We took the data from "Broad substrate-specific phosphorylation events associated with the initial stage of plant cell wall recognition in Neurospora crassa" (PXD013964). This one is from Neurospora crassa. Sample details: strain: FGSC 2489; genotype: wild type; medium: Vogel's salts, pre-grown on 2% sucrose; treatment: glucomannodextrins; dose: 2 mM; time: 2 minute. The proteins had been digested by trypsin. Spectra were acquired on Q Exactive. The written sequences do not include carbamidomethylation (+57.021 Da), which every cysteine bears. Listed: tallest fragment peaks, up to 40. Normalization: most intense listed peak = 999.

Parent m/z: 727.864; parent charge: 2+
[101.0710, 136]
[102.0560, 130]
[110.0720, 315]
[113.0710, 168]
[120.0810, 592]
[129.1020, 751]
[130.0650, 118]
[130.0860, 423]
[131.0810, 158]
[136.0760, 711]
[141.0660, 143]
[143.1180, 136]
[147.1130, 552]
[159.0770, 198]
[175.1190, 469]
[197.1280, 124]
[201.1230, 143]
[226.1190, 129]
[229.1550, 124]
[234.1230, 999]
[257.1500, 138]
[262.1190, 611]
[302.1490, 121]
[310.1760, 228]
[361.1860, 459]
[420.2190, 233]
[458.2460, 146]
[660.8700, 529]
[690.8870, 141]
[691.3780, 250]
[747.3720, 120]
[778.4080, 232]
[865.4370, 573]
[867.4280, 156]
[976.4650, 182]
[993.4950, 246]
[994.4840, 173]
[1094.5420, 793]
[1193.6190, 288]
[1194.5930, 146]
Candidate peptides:
1. NFVTQSSSAISTGR | high, 99%
Share of listed intensity explained: 55%; Bond coverage: 8 of 13; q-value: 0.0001; Organism: Neurospora crassa
Peak labels:
immonium Q	101.0710
immonium F	120.0810
internal-SA-CO	131.0810
internal-SA-H2O	141.0660
internal-SA	159.0770
y1	175.1190
internal-VT	201.1230
a2	234.1230
b2	262.1190
b3	361.1860
y4	420.2190
y7	691.3780
y8	778.4080
y9	865.4370
y10-NH3	976.4650
y10	993.4950
y11	1094.5420
y12	1193.6190